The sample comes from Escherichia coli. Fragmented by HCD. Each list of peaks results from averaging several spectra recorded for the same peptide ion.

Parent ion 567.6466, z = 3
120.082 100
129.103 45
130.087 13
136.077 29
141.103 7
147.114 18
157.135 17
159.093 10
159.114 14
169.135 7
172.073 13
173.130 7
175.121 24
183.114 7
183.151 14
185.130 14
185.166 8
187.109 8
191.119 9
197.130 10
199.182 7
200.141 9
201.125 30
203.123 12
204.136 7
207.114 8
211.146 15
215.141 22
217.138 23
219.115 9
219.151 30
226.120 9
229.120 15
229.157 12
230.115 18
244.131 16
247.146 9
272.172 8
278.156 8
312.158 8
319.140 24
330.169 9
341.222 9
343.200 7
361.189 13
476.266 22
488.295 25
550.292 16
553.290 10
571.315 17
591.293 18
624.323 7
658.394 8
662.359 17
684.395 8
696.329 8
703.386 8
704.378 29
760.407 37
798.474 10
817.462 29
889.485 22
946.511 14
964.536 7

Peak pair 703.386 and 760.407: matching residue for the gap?
gap=57.021; residue=glycine (G); residue mass=57.021

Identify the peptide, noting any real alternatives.
IDTLQLASVGNTPLMK (near certain)

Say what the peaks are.
y1-18 129.103; y1-17 130.087; y1 147.114; a2 201.125; SVG-18 internal 226.120; b2 229.120; SVG internal 244.131; y2 278.156; b3-18 312.158; b3 330.169; TLQ internal 343.200; y4 488.295; b5 571.315; b6 684.395; y6 703.386; y7 760.407; y9 946.511

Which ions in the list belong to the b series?
b2, b3, b5 and b6.

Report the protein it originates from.
HTH-type transcriptional regulator TreR (treR, P36673), residues 256 to 271.

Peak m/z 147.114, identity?
The peak at m/z 147.114 comes from y1, that is, the last residue (K), charge 1+.

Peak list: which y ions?
y1, y2, y4, y6, y7 and y9.